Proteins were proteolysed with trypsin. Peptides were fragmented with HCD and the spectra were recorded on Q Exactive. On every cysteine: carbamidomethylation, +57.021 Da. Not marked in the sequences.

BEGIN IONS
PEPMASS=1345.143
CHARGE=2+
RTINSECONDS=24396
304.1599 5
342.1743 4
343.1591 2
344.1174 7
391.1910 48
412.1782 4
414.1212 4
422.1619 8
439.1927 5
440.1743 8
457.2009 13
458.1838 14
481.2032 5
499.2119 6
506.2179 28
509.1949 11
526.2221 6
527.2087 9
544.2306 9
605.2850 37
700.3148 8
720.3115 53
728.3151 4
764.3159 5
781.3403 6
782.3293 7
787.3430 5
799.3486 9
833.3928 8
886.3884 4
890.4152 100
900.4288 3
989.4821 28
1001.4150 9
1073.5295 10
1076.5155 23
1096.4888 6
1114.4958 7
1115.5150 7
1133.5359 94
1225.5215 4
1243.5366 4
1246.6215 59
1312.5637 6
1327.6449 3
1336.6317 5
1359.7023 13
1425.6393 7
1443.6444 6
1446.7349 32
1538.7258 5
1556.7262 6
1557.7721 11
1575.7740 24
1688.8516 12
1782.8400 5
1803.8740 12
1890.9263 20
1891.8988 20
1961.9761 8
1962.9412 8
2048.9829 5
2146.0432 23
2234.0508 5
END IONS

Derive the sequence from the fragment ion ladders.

The neutral mass is 2688.271 Da for the 2+ precursor at m/z 1345.143.

y series, read from the C-terminus, beginning at water plus a proton (19.018):
y2 304.1599: +285.1421 = perhaps E + R, or V + W (order unknown)
y3 391.1910: +87.0311 = S
y4 506.2179: +115.0269 = D
y5 605.2850: +99.0671 = V
y6 720.3115: +115.0265 = D
y7 833.3928: +113.0813 = L/I
y8 890.4152: +57.0224 = G
y9 989.4821: +99.0669 = V
y10 1076.5155: +87.0334 = S
y11 1133.5359: +57.0204 = G
y12 1246.6215: +113.0856 = L/I
y13 1359.7023: +113.0808 = L/I
y14 1446.7349: +87.0326 = S
y15 1575.7740: +129.0391 = E
y16 1688.8516: +113.0776 = L/I
y17 1803.8740: +115.0224 = D
y(n) 2048.9829: +245.1089 = unidentified residues
y(n) 2146.0432: +97.0603 = P
MH+ - last y ion: 543.24 = unidentified residues

b ions, from the N-terminus, starting at a proton (1.007):
b(n) 342.1743: +341.1670 = unidentified residues
b(n) 457.2009: +115.0266 = D
b(n) 544.2306: +87.0297 = S
b(n) 728.3151: +184.0845 = perhaps P + S (order unknown)
b(n) 799.3486: +71.0335 = A
b(n) 886.3884: +87.0398 = S
b(n) 1001.4150: +115.0266 = D
b(n) 1114.4958: +113.0808 = L/I
b(n) 1243.5366: +129.0408 = E
b(n) 1443.6444: +200.1078 = perhaps L/I + S, or T + V (order unknown)
b(n) 1556.7262: +113.0818 = L/I

Joining the ladders at b 728.3151 and y 2048.9829: 87.01 = S

From these steps alone: <gap 341.1670>DSPSASDLESLLGSVGLDVDS<gap 285.1421>. Leu and Ile weigh the same, so both are written L.

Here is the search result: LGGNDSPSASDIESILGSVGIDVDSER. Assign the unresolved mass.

341.1670 = LGGN (calculated 341.170)
285.1421 = ER (calculated 285.144)
The whole peptide comes to 2688.273 Da, against 2688.271 measured.

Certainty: 98%
Assignments:
y8: 890.4152
y11: 1133.5359
y12: 1246.6215
y6: 720.3115
y3: 391.1910
y5: 605.2850
y14: 1446.7349
y9: 989.4821
y4: 506.2179
y15: 1575.7740
y21: 2146.0432
y10: 1076.5155
y18: 1890.9263
int(PSASD): 458.1838
y13: 1359.7023
b5: 457.2009
y17: 1803.8740
y16: 1688.8516
y15-H2O: 1557.7721
y21^2: 1073.5295
b9: 799.3486
b11: 1001.4150
b6-NH3: 527.2087
b6: 544.2306
y7: 833.3928
b5-NH3: 440.1743
int(GGND): 344.1174
b12: 1114.4958
y11-H2O: 1115.5150
b9-NH3: 782.3293
b15-H2O: 1425.6393
b14-H2O: 1312.5637
b6-H2O: 526.2221
b16: 1556.7262
b9-H2O: 781.3403
b15: 1443.6444
b12-H2O: 1096.4888
b19-NH3: 1782.8400
y2: 304.1599
y20: 2048.9829
b5-H2O: 439.1927
b16-H2O: 1538.7258
precursor-NH3^2: 1336.6317
b13-H2O: 1225.5215
b4: 342.1743
b10: 886.3884
b8: 728.3151
b13: 1243.5366
int(SPSA): 343.1591